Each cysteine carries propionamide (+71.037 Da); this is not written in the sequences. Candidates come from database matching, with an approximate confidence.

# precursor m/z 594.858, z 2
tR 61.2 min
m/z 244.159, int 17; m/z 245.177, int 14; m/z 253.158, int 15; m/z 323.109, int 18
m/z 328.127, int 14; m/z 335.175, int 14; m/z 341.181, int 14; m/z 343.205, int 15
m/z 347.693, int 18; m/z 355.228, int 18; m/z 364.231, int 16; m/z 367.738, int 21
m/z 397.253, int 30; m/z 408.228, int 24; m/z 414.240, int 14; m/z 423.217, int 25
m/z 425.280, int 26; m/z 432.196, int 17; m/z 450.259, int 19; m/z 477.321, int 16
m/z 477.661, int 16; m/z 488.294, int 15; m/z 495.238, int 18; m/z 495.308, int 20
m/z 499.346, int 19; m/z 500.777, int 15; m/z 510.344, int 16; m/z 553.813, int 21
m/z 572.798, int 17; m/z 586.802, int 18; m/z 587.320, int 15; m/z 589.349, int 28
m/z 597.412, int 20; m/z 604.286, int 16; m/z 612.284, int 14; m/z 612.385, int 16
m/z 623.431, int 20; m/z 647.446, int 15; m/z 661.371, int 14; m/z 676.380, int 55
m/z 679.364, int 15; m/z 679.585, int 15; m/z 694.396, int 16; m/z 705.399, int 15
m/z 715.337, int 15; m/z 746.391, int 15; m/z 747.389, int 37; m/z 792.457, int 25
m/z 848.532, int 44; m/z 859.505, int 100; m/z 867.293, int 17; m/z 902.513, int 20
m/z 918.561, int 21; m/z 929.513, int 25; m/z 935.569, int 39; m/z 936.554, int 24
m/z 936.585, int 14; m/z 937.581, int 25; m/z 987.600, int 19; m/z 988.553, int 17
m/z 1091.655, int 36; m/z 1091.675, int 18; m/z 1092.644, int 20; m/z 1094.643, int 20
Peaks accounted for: {"397.253": "y3 +HIK", "510.344": "y4 +L", "623.431": "y5 +L", "848.532": "y7 +PQ", "935.569": "y8 +S", "1091.655": "y10 +GV", "341.181": "b4", "792.457": "b8", "929.513": "b9 +H", "367.738": "y6-NH3++", "661.371": "b7-H2O", "364.231": "internal LLH", "477.321": "internal LLHI", "589.349": "internal PQLLH"}
Possible peptides:
1. PGVSPQLLHIK, 99%
Mods: none
Theoretical neutral mass: 1187.7026 Da
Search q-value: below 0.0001
Species: Homo sapiens
Measured neutral mass: 1187.701 Da
Specificity: one end was not made by the enzyme

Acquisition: Sampled organism(s): Homo sapiens. Recorded for this sample: material: cerebral cortex; clinical group: chronic traumatic encephalopathy; extract: sarkosyl-insoluble fraction. Proteolysis was carried out with trypsin. The instrument was timsTOF Pro.